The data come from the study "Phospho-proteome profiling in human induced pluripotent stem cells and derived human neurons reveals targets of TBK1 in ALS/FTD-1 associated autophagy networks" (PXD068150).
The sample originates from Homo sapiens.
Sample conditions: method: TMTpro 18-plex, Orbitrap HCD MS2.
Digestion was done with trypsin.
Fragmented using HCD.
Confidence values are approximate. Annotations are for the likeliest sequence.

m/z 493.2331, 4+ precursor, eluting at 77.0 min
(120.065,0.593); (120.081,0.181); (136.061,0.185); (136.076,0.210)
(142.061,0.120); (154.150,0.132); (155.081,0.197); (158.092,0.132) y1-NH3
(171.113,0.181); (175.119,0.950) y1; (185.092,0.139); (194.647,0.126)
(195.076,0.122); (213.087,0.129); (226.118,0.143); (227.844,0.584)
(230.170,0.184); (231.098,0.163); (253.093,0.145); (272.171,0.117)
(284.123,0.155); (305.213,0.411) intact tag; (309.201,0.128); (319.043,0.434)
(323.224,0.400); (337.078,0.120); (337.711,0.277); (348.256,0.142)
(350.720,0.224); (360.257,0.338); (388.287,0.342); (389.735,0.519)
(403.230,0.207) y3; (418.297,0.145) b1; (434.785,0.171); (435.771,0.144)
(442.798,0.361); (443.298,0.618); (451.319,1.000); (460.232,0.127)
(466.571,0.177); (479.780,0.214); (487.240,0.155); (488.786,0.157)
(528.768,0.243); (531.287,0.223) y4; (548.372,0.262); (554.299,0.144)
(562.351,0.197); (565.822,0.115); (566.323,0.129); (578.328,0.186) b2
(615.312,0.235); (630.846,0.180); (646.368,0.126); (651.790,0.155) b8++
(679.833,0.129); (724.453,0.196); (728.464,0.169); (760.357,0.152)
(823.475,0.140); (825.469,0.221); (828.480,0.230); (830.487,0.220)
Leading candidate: (tmtpro)-LC(cam)HDNNEDHQLDR
Confidence: 90%
Monoisotopic mass: 1968.9033 Da; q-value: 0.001; Protein match: RING finger and CHY zinc finger domain-containing protein 1 (RCHY1, Q96PM5); Residues: 42-54; Species: Homo sapiens; Stretches of unproven order: H3-D8, L11-D12